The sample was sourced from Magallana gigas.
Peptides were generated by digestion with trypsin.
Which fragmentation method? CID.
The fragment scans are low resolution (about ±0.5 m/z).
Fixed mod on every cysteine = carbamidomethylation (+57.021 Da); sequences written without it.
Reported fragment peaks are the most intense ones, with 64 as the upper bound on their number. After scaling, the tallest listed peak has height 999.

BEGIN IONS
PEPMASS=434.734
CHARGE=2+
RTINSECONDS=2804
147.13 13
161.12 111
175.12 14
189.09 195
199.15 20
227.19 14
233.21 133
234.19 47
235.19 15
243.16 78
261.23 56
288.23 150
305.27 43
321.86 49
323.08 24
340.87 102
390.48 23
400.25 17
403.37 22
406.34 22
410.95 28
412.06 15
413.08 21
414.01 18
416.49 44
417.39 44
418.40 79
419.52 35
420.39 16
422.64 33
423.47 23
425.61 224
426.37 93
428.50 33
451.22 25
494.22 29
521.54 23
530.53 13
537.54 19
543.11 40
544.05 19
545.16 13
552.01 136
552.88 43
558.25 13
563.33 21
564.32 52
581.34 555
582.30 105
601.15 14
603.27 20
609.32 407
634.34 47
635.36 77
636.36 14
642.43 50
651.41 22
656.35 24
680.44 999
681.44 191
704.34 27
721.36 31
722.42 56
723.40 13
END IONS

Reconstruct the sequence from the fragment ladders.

Precursor m/z 434.734, charge 2+, neutral mass 867.453 Da.

The y ladder begins at 19.018 (water plus a proton) and is read from the C-terminus:
y1 147.13: +128.11 = K/Q
y2 234.19: +87.06 = S
y3 305.27: +71.08 = A
y4 418.40: +113.13 = L/I
y5 581.34: +162.94 = Y
y6 680.44: +99.10 = V
From the end of the y ladder to the whole peptide (MH+): 188.02 = possibly G + M, or S + T (order not shown)

b ions, from the N-terminus, starting at a proton (1.007):
b2 189.09: +188.08 = possibly G + M, or S + T (order not shown)
b4 451.22: +262.13 = possibly D + F, or D + M(+15.99), or M + M, or V + Y (order not shown)
b6 635.36: +184.14 = possibly A + L/I, or P + S (order not shown)
b7 722.42: +87.06 = S
End of the b ladder to MH+ - H2O: 128.03 = K/Q

Combined: <188.08>VYLAS(K/Q). These steps give only the mass of each gap. Leu and Ile weigh the same, so both are written L.

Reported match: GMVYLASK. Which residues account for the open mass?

188.08: GM, 188.062 by calculation
The peptide's calculated mass is 867.452 Da.

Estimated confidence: 0.99
Peak labels:
- 147.13: y1
- 161.12: a2
- 189.09: b2
- 234.19: y2
- 288.23: b3 or y3-NH3
- 305.27: y3
- 340.87: y6 2+
- 418.40: y4
- 425.61: precursor-H2O 2+
- 451.22: b4
- 563.33: y5-H2O
- 581.34: y5
- 582.30: y5 13C
- 635.36: b6
- 636.36: b6 13C
- 680.44: y6
- 681.44: y6 13C
- 704.34: b7-H2O
- 722.42: b7
- 723.40: b7 13C